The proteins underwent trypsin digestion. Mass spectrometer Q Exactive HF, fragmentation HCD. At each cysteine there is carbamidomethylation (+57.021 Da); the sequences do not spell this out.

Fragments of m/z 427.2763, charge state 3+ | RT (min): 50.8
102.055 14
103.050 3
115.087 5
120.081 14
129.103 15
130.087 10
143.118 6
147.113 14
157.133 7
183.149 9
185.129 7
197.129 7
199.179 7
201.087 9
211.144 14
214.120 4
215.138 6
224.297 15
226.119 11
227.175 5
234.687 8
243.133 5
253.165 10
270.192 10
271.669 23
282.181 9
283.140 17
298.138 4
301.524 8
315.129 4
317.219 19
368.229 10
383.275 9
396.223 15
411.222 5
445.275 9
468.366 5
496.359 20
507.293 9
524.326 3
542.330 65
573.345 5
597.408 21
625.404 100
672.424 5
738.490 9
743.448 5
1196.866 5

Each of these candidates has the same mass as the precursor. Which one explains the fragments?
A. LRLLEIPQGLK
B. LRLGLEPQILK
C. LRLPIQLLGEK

LRLLEIPQGLK, option A. Matched b and y ions: 10 for A, 3 for B and 3 for C.

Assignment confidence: 0.99
Peak annotations: 147.113 y1; 317.219 y3; 445.275 y4; 542.330 y5; 271.669 y5++; 270.192 b2; 383.275 b3; 496.359 b4; 625.404 b5; 738.490 b6; 129.103 y1-H2O; 130.087 y1-NH3; 253.165 b2-NH3; 468.366 a4; 597.408 a5; 183.149 int(IP-CO); 199.179 int(LL-CO); 211.144 int(IP); 215.138 int(LE-CO); 226.119 int(PQ); 227.175 int(LL); 243.133 int(LE); 283.140 int(PQG); 396.223 int(IPQG); 102.055 Imm-E